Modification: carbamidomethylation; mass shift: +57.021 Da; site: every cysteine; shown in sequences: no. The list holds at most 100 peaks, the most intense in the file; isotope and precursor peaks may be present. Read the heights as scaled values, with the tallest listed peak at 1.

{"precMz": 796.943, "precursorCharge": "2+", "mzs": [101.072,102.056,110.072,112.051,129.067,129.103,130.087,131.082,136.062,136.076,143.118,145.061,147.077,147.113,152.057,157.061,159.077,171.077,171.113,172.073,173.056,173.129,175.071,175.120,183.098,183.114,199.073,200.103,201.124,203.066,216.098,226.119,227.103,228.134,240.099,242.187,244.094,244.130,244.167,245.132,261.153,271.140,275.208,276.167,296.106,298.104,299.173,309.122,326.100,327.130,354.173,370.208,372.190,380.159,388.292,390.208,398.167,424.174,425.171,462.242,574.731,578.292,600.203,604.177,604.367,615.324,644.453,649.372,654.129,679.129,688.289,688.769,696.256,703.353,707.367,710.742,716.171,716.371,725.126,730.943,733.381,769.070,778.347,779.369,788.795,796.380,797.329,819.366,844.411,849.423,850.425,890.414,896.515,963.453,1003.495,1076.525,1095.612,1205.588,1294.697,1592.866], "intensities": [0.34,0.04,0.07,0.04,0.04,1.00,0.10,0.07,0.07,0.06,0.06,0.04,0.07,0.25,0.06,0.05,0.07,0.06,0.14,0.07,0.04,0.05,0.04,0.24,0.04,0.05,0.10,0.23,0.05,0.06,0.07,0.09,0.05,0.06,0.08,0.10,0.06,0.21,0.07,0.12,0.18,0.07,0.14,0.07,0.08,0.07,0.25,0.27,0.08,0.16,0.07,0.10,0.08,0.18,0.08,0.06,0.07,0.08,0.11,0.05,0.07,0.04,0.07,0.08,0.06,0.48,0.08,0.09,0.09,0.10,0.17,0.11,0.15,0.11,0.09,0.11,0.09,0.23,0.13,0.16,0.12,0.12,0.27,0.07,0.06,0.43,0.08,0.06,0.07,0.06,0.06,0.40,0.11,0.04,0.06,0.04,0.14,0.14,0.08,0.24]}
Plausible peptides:
* VAQAQAQHELEIKK (confidence 90%)
Modified residues: none | Calculated mass: 1591.8682 Da | Matched intensity: 28% | Backbone bonds with an ion: 10 of 13 | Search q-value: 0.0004 | Source protein: Centrosomal protein of 131 kDa (CEP131, Q9UPN4) | Observed mass: 1591.871 Da | Order not shown by the fragments: V1-A2, A6-Q7, H8-E9
Fragment matches: 129.103 is y1-18 | 101.072 is Q immonium | 147.113 is y1 | 299.173 is b3 | 1592.866 is p | 171.113 is b2 | 1205.588 is b11 | 1095.612 is y9 | 275.208 is y2 | 896.515 is y7 | 370.208 is b4 | 130.087 is y1-17 | 1294.697 is y11 | 388.292 is y3 | 110.072 is H immonium | 143.118 is a2 | 102.056 is E immonium | 1076.525 is b10 | 963.453 is b9

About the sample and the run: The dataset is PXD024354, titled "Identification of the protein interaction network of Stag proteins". The analysed material came from Homo sapiens. Protease for the digest: trypsin. The mass spectrometer was Q Exactive. Multiply charged fragments may be listed at their singly charged m/z, since the data were charge-deconvoluted.